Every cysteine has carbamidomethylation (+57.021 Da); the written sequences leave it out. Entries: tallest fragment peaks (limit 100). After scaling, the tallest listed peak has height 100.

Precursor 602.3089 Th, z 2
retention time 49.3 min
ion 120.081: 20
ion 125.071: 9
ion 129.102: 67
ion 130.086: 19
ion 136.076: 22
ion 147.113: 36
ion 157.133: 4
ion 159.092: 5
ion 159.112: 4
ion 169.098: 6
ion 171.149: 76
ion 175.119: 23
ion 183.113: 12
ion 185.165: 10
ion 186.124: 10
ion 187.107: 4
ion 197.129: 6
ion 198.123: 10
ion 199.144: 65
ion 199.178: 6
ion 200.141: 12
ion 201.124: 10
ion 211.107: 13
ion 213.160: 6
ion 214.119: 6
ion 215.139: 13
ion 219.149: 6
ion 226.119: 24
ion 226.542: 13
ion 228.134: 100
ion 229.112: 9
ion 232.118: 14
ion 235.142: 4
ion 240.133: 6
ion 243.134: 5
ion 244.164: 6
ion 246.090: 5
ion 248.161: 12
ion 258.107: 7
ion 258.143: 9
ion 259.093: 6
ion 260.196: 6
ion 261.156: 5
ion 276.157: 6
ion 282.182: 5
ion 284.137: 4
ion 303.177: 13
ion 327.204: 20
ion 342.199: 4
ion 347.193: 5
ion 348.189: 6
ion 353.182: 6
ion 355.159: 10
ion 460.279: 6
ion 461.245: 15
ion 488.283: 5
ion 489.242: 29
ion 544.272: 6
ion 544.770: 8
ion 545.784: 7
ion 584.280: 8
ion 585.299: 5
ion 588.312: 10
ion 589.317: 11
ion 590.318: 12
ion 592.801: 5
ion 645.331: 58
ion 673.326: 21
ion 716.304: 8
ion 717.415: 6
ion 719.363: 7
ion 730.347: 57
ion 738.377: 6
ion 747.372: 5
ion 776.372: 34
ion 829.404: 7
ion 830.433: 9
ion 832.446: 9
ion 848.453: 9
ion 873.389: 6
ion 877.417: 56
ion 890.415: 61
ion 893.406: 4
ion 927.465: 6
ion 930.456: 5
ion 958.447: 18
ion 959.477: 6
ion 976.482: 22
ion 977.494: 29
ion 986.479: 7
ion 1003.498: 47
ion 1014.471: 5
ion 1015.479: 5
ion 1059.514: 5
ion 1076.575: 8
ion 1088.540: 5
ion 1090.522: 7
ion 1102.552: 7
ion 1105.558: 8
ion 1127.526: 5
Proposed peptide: INVFGPDSAGAR
Est. probability: 99%
Molecular formula: C52H82N16O17; Precursor mass error: -0.9 ppm; Source protein: phosphoribosylamine--glycine ligase (Ferpe_1968, H9UES3); Location: 85-96; Protein's organism: Fervidobacterium pennivorans; Measured neutral mass: 1202.603 Da; Stretches of unproven order: P6-D7, S8-A9, G10-A11
What each peak is: 120.081 = immonium F, 175.119 = y1+, 200.141 = a2+, 211.107 = b2-NH3+, 228.134 = b2+, 303.177 = y3+, 327.204 = b3+, 461.245 = y5+, 673.326 = y7+, 730.347 = y8+, 877.417 = y9+, 976.482 = y10+, 1090.522 = y11+
Probably mixed in: VVINMGVGEGAR (2+, m/z 601.32): 199.144 = b2+, 489.242 = y5+, 588.312 = y6+, 645.331 = y7+, 776.372 = y8+, 890.415 = y9+, 1003.498 = y10+

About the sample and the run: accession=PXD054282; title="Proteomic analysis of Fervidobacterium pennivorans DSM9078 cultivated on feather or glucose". Derived from Fervidobacterium pennivorans DSM 9078. Conditions of this sample: strain: DSM 9078; genome: CP003260. Enzyme: trypsin. The instrument in this experiment was Orbitrap Exploris 480.